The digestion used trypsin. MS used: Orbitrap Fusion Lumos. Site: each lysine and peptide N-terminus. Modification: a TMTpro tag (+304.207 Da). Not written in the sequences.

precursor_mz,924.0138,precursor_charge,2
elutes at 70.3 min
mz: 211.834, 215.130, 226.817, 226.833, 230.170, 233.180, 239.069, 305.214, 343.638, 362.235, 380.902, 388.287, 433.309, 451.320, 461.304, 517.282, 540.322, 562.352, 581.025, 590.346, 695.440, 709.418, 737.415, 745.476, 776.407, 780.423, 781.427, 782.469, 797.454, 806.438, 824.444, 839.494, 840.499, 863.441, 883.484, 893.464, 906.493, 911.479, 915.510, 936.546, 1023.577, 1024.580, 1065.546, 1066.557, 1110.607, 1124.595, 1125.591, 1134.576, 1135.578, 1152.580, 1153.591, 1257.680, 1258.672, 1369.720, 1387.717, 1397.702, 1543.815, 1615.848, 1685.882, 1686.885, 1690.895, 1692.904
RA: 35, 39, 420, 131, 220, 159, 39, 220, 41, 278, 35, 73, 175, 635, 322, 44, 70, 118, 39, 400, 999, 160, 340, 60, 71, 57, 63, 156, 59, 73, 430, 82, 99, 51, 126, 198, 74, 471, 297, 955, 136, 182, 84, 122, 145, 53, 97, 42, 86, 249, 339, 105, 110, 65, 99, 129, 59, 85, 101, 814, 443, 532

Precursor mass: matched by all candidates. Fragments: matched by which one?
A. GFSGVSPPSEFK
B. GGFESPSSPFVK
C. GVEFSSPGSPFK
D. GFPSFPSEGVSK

It's C: GVEFSSPGSPFK.

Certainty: very strong, 99%
Identified fragments:
mz,ion
305.21,whole tag
362.24,b1
433.31,a2
451.32,y1
461.30,b2
562.35,a3
590.35,b3
695.44,y3
709.42,a4
737.42,b4
782.47,y4
806.44,b5-H2O
824.44,b5
839.49,y5
883.48,a6
893.46,b6-H2O
911.48,b6
936.55,y6
1023.58,y7
1065.55,b8
1110.61,y8
1124.60,a9
1134.58,b9-H2O
1152.58,b9
1153.59,b9 isotope
1257.68,y9
1258.67,y9 isotope